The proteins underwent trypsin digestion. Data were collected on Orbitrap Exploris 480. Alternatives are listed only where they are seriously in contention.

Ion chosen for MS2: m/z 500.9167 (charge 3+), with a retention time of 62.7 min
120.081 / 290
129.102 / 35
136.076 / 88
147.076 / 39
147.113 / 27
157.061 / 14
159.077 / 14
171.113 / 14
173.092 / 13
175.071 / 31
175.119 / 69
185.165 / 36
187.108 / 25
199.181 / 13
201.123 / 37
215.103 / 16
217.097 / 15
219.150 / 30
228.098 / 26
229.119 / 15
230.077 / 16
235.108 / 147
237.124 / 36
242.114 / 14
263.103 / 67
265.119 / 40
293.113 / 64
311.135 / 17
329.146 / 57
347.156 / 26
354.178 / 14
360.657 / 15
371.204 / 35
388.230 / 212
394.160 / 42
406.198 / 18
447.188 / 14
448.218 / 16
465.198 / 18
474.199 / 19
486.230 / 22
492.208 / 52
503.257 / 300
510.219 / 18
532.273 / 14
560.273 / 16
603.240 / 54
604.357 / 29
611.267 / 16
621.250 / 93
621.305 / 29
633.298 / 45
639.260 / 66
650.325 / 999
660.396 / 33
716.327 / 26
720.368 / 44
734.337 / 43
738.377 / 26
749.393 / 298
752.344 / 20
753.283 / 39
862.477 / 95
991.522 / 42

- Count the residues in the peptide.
  Residue count: 13.

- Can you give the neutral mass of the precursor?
  1499.728 Da, i.e. (m/z − 1.00728) × 3.

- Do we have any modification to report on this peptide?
  No modifications to list.

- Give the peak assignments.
  y1 = 175.119, y3 = 388.230, y4 = 503.257, y5 = 650.325, y6 = 749.393, y7 = 862.477, y8 = 991.522, b2 = 175.071, b4 = 347.156, b5 = 510.219, b6 = 639.260, b7 = 752.344, y3-NH3 = 371.204, y4-NH3 = 486.230, y5-NH3 = 633.298, b2-H2O = 157.061, b3-H2O = 228.098, b4-H2O = 329.146, b5-H2O = 492.208, b6-H2O = 621.250, b7-H2O = 734.337, a2 = 147.076, a6 = 611.267, int. SA = 159.077, int. AT = 173.092, int. DN = 230.077, int. FD-CO = 235.108, int. TY-CO = 237.124, int. FD = 263.103, int. TY = 265.119, int. YE = 293.113, int. TYE = 394.160, int. YEL = 406.198, int. ATYE = 465.198, Imm-F = 120.081, Imm-Y = 136.076

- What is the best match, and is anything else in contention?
  SSATYELVFDNVR
Probability: 0.99